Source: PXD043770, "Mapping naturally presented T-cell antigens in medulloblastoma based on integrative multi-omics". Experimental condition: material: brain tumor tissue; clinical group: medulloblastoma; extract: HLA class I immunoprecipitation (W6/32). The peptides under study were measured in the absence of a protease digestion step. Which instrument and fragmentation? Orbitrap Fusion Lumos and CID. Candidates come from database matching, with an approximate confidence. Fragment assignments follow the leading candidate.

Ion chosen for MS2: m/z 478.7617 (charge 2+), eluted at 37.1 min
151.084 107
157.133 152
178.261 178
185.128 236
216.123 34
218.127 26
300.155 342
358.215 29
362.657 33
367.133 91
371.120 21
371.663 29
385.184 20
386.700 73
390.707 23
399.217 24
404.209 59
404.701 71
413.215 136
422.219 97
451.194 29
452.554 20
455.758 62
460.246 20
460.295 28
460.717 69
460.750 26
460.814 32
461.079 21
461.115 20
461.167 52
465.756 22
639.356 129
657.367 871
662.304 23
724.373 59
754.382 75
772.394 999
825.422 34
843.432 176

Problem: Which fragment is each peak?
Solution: 157.133 = a2 | 185.128 = b2 | 300.155 = b3 | 386.700 = y7++ | 404.209 = y4 | 404.701 = b8-NH3++ | 413.215 = b8++ | 422.219 = y8++ | 639.356 = y6-H2O | 657.367 = y6 | 724.373 = b7 | 754.382 = y7-H2O | 772.394 = y7 | 825.422 = b8 | 843.432 = y8

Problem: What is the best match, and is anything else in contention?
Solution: IADPRGNTL [very strong, 99%]

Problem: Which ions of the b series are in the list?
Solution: b2, b3, b7 and b8.

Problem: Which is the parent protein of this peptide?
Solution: Endoplasmin (HSP90B1, P14625), residues 233 to 241.